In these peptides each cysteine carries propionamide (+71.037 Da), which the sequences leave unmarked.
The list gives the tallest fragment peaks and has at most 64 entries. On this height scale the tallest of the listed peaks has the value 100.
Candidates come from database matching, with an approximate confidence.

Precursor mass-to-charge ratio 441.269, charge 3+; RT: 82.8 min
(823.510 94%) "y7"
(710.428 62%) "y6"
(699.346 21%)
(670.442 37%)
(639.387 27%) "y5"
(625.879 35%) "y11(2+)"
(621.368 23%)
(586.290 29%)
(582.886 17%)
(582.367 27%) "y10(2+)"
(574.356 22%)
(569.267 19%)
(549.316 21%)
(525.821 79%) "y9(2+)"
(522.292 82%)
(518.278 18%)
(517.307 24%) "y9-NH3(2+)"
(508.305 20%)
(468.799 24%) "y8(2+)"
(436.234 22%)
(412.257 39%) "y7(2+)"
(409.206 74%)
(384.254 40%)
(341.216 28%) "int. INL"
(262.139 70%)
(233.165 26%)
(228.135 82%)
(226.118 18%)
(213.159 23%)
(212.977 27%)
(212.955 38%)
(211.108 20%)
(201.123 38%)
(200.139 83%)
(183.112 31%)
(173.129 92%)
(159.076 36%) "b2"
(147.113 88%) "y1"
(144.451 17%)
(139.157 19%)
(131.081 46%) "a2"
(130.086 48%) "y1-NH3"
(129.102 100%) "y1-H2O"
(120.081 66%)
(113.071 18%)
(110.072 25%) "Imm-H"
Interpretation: ASINLLANHLKK, probability 99%
Formula: C59H104N18O16; Share of listed intensity explained: 41%; Cleavages seen: 8 of 11; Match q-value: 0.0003; Protein match: Adenine phosphoribosyltransferase (APRT, Q56JW4); Location: 41-52; Protein's organism: Bos taurus

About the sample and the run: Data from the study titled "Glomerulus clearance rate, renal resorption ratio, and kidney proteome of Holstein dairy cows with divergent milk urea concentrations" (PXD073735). Sample from Bos taurus. The sample: strain: German Holstein; material: kidney cortex and medulla; medium: total mixed ration, 15% crude protein. The peptides result from digestion with trypsin. Measured on Q Exactive HF.